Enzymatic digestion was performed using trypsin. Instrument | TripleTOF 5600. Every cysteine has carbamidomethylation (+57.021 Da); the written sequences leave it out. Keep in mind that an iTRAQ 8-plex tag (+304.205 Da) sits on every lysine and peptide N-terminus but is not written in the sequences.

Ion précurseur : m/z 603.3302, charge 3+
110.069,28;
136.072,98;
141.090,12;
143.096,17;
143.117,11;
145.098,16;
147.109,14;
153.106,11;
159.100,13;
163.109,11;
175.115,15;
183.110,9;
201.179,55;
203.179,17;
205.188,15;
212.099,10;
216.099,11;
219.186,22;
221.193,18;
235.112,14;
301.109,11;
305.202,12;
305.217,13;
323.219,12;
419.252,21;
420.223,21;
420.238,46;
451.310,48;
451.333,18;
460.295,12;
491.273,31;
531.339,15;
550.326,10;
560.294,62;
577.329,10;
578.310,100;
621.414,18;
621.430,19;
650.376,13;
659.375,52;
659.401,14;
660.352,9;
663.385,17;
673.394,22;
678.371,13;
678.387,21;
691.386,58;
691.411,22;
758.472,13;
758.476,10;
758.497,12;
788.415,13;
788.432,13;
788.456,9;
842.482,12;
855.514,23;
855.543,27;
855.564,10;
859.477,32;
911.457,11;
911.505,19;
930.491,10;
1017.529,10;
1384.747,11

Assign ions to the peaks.
460.295 y4 | 659.375 y7 | 788.432 y8 | 859.477 y9 | 930.491 y10 | 1017.529 y11 | 419.252 b1 | 577.329 b3 | 678.371 b4 | 560.294 b3-NH3 | 660.352 b4-H2O | 650.376 a4

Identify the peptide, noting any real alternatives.
  NTGTLSAAEGAASVVR 99%
Looks chimeric with: DASLYGLGENTQPHGIK (4+), giving 491.273 b2 | 578.310 b3 | 691.386 b4 | 758.476 y4 | 1384.747 y10